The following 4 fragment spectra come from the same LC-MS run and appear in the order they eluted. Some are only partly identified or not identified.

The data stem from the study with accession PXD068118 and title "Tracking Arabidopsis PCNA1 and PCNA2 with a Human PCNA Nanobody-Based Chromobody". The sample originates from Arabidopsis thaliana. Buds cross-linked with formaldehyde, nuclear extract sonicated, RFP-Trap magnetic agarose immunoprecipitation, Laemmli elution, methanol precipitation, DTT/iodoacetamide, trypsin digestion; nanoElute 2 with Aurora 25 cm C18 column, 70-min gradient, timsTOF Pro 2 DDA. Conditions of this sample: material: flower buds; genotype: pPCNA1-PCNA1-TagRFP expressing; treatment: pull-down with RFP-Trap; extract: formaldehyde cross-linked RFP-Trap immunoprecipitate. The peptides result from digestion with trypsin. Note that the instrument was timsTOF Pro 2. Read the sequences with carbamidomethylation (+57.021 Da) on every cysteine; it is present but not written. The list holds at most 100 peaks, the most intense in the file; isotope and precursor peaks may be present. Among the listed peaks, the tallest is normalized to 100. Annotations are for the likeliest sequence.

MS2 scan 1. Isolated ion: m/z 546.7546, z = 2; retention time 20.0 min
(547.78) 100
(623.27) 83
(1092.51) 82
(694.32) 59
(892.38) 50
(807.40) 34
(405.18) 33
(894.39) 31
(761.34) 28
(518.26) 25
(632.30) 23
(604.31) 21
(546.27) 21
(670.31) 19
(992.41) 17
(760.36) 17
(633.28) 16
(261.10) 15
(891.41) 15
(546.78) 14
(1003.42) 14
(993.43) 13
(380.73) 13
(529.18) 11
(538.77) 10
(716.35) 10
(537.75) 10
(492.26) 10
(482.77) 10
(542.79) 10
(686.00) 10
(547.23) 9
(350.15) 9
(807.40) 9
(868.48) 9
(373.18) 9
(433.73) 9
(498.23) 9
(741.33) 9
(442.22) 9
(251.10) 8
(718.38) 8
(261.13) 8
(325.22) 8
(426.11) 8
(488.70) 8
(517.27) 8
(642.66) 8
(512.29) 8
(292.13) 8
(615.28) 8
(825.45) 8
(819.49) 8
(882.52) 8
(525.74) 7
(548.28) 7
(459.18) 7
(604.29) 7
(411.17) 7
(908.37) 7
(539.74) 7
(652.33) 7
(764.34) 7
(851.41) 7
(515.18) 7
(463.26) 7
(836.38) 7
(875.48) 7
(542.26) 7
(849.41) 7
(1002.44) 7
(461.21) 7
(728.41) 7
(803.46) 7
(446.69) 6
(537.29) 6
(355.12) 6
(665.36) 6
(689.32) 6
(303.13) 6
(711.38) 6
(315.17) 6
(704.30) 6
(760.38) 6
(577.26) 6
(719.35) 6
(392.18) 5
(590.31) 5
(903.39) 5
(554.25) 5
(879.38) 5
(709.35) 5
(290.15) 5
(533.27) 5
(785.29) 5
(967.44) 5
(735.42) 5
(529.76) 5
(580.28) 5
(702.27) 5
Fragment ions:
mz,ion
290.15,y2
405.18,y3
446.69,y7++
461.21,b4
488.70,y8-NH3++
518.26,y4
537.75,prec-H2O++
615.28,y5-NH3
632.30,y5
670.31,b6-H2O
761.34,y6
892.38,y7
993.43,y8
1092.51,prec
Proposed peptides:
* VTMQ(+0.98)NLN(+0.98)DR: highly likely

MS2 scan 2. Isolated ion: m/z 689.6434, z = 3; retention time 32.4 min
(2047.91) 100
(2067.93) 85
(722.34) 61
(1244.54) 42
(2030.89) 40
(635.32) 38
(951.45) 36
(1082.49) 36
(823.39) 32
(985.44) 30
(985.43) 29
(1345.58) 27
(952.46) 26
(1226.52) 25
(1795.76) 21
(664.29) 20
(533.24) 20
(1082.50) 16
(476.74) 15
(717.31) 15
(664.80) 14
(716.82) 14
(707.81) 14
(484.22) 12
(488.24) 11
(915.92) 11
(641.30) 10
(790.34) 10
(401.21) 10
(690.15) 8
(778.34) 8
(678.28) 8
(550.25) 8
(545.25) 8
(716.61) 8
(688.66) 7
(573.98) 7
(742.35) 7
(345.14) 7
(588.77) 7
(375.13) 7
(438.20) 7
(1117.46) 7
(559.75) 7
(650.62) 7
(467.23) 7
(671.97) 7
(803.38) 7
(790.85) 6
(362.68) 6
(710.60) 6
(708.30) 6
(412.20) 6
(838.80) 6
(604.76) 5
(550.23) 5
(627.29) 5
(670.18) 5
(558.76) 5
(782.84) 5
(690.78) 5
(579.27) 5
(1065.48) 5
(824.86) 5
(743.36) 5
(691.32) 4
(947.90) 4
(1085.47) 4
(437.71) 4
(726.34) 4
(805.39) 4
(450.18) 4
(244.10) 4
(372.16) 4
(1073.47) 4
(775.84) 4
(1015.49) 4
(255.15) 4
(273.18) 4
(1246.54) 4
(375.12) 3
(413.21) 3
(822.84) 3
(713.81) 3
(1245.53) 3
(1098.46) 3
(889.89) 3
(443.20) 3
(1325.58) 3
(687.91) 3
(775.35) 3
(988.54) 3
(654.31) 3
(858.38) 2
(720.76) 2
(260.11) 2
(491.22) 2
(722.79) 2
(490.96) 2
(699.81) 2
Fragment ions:
mz,ion
255.15,y2-NH3
345.14,TN(+0.98)Q internal
362.68,b7-H2O++
375.13,N(+0.98)QM internal
401.21,y3
412.20,y7++
467.23,y8-H2O++
484.22,b9-H2O++
488.24,y4
533.24,y9-NH3++
550.23,b10-NH3++
635.32,y5
641.30,b6
664.29,b12-H2O++
664.80,b12-H2O++ isotope
707.81,b13-H2O++
713.81,y12++
716.82,b13++
722.34,y6
742.35,b7
743.36,b7 isotope
778.34,y13-H2O++
790.34,b14++
790.85,b14++ isotope
805.39,y7-H2O
823.39,y7
824.86,b15-H2O++
889.89,b16-NH3++
951.45,y8
952.46,y8 isotope
985.44,b9
1065.48,y9-NH3
1082.49,y9
1098.46,b10-H2O
1226.52,b11-H2O
1244.54,b11
1325.58,y11
1345.58,b12
1795.76,b16
Proposed peptides:
* HTPGTFTN(+0.98)QMQTSFSEPR: about even
* HTPGTFTNQ(+0.98)MQTSFSEPR: less likely

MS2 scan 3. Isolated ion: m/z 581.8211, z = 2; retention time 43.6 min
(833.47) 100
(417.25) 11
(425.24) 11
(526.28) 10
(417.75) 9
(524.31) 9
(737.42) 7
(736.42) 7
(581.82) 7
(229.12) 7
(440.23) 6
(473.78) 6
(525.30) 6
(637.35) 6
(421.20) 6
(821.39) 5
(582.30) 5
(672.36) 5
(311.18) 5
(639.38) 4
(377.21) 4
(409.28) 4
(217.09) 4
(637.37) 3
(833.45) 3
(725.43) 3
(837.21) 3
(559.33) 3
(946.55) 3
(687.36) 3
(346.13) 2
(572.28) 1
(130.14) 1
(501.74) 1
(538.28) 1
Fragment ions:
mz,ion
217.09,b2
409.28,LPVV internal
417.25,y7++
417.75,y7++ isotope
421.20,y3-H2O
473.78,y8++
526.28,b5
538.28,y4
637.35,y5
687.36,PVVVEY internal
736.42,y6
833.47,y7
946.55,y8
Proposed peptides:
* SELPVVVEYK: more likely than not

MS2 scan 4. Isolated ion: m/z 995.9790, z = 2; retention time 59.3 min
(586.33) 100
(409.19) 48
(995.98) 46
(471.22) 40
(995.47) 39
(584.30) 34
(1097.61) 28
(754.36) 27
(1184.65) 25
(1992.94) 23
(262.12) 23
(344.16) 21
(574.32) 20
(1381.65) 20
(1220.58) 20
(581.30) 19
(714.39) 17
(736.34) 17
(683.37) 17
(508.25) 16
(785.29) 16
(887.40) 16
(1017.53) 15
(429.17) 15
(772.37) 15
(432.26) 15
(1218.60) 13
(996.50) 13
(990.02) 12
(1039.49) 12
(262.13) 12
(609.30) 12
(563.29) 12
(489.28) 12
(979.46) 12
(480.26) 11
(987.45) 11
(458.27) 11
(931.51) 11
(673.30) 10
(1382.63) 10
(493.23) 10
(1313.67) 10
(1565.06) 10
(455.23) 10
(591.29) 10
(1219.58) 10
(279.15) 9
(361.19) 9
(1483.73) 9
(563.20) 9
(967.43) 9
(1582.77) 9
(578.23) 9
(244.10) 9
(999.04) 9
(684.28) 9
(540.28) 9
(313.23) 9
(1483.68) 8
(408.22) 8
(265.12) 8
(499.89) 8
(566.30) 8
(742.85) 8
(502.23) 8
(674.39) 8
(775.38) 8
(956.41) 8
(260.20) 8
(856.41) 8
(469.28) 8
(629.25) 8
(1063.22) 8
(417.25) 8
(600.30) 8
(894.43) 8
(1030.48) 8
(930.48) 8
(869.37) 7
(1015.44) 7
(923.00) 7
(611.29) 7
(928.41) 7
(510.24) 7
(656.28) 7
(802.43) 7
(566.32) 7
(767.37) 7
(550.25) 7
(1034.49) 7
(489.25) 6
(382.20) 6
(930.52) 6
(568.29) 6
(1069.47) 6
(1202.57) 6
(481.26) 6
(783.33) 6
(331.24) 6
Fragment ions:
mz,ion
262.12,b3
313.23,y3-H2O
331.24,y3
409.19,b4
480.26,a5
508.25,b5
574.32,y5
591.29,b6-H2O
609.30,b6
754.36,b7-H2O
772.37,b7
802.43,y7
856.41,y15-H2O++
869.37,b8-H2O
887.40,b8
930.48,y8
956.41,b9-H2O
987.45,prec-NH3++
1017.53,y9
1202.57,y11-NH3
1219.58,y11
1382.63,y12
1483.68,y13
1582.77,y14
Proposed peptides:
* GFGFVTYDSSQEVQN(+0.98)AIK: more likely than not
* GFGFVTYDSSQEVQ(+0.98)NAIK: less likely